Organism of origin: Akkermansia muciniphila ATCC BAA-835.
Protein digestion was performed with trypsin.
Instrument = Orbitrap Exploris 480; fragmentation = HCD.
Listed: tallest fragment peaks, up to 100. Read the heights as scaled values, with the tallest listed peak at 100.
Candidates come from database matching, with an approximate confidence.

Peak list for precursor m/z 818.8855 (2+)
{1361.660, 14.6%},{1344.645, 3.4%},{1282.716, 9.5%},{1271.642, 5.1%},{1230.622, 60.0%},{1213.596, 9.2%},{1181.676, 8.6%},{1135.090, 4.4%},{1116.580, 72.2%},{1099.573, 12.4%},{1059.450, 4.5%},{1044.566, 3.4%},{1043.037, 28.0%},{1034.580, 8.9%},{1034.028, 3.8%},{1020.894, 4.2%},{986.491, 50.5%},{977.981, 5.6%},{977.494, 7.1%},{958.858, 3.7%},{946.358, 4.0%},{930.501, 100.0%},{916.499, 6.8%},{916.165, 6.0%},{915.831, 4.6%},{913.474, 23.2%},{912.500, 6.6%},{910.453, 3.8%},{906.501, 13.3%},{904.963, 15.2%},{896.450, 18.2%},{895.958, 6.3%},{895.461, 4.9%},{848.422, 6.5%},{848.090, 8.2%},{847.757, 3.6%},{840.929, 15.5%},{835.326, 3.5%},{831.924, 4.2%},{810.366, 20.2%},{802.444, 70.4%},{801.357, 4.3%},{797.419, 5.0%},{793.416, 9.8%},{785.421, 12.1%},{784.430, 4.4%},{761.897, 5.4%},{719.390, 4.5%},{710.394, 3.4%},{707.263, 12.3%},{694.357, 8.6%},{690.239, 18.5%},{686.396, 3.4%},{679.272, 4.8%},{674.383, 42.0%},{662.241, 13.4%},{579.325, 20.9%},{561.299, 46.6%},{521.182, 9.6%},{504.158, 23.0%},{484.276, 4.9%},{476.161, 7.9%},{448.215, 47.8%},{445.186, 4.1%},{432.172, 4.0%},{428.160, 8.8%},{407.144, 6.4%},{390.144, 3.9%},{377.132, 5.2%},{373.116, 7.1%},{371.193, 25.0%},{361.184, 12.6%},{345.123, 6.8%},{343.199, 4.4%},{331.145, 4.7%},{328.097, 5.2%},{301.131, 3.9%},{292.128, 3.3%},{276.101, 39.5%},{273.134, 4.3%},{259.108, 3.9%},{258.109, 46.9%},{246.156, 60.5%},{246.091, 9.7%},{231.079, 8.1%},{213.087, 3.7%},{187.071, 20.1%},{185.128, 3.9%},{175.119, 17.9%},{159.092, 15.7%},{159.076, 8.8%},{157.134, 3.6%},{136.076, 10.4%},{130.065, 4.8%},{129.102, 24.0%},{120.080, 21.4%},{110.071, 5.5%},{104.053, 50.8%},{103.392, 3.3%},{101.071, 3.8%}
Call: SGMMNWQQLLSDAR (very high)
Molecular formula: C68H109N21O22S2
Theoretical neutral mass: 1635.7497 Da
Precursor mass error: +4.1 ppm
Matched intensity: 58%
Bonds covered: 11 of 13
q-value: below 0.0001
Measured neutral mass: 1635.756 Da
Marked peaks:
- y8, 930.501
- y9, 1116.580
- y7, 802.444
- y2, 246.156
- y10, 1230.622
- immonium M, 104.053
- y4, 448.215
- y5, 561.299
- y6, 674.383
- b3, 276.101
- y8-NH3, 913.474
- b5-NH3, 504.158
- precursor-NH3++, 810.366
- b6-NH3, 690.239
- y1, 175.119
- immonium W, 159.092
- y11, 1361.660
- y3, 361.184
- b6, 707.263
- y7-NH3, 785.421
- int(MN), 246.091
- b5, 521.182
- y10-NH3, 1213.596
- b4, 407.144
- int(MMN), 377.132
- a6, 679.272
- y7-H2O, 784.430
- int(NW-CO), 273.134
- int(MNW), 432.172
- b8-NH3, 946.358
- int(NW), 301.131
- immonium Q, 101.071
- b7, 835.326
- y11-NH3, 1344.645
Probably co-isolated: DAALLYQSACHTFKLVDGAYIR (3+, m/z 819.09): b2 187.071, b3 258.109, b4 371.193, b5 484.276, y5 579.325, y7 793.416, y8 906.501, y11 1282.716